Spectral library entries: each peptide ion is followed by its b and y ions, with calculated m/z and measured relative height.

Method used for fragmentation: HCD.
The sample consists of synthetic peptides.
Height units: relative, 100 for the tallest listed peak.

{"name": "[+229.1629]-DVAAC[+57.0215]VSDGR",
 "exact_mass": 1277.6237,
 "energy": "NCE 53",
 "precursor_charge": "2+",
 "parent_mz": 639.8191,
 "MZ": [175.119,232.140,345.197,434.199,444.266,515.303,586.340,746.370],
 "intensity": [25,100,67,1,23,29,13,2],
 "ann": ["y1+","y2+","b1+","y4+","b2+","b3+","b4+","b5+"]}

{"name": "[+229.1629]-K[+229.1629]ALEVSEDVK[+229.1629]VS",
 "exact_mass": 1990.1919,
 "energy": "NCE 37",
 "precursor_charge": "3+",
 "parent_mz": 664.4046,
 "MZ": [205.118,294.218,329.736,386.278,450.800,500.334,543.850,562.376,587.428,608.371,661.445,665.885,715.419,771.549,776.472,894.048,900.592,905.514,992.546,999.660,1086.692,1091.615,1220.657,1330.762,1333.741,1404.778,1429.830],
 "intensity": [1,12,21,31,100,25,18,20,5,11,24,64,9,4,12,2,12,8,15,4,1,6,4,9,1,2,1],
 "ann": ["y2+","b1++","b2++","b3++","b4++","b5++","b6++","y3+","b1+","b7++","y4+","b8++","b9++","b3+","y5+","b10++","b4+","y6+","y7+","b5+","b6+","y8+","y9+","b8+","y10+","y11+","b9+"]}

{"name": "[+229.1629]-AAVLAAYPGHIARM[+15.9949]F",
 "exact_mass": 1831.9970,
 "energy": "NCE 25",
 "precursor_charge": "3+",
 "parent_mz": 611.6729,
 "MZ": [395.705,471.313,472.742,540.260,554.274,584.397,589.792,590.837,647.379,653.344,655.434,726.471,790.403,847.424,889.534,944.477],
 "intensity": [13,6,100,10,16,10,3,16,6,10,19,65,3,6,29,39],
 "ann": ["y6++","b3+","y8++","y4+","y9++","b4+","y10++","b10++","b11++","y5+","b5+","b6+","y6+","y7+","b7+","y8+"]}

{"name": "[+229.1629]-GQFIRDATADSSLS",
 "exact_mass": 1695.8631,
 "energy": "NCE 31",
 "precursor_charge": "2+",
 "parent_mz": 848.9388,
 "MZ": [219.134,287.192,415.250,509.288,559.811,562.319,595.330,652.843,675.403,696.359,739.875,751.347,796.418,946.531,1022.475,1189.653,1282.627,1304.680,1478.744],
 "intensity": [4,3,3,2,4,3,5,100,4,12,46,1,40,4,1,1,1,2,1],
 "ann": ["y2+","b1+","b2+","b7++","b8++","b3+","b9++","b10++","b4+","b11++","b12++","y8+","b13++","b6+","y10+","b9+","y12+","b10+","b12+"]}

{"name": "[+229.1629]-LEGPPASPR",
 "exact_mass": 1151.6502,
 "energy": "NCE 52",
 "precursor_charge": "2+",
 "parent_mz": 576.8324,
 "MZ": [175.119,272.172,341.188,343.254,359.204,430.241,472.297,527.294,529.318,624.346,626.371,681.368,723.424,794.461,810.410],
 "intensity": [32,28,3,34,6,2,34,6,100,7,9,17,1,2,2],
 "ann": ["y1+","y2+","y7++","b1+","y3+","y4+","b2+","y5+","b3+","y6+","b4+","y7+","b5+","b6+","y8+"]}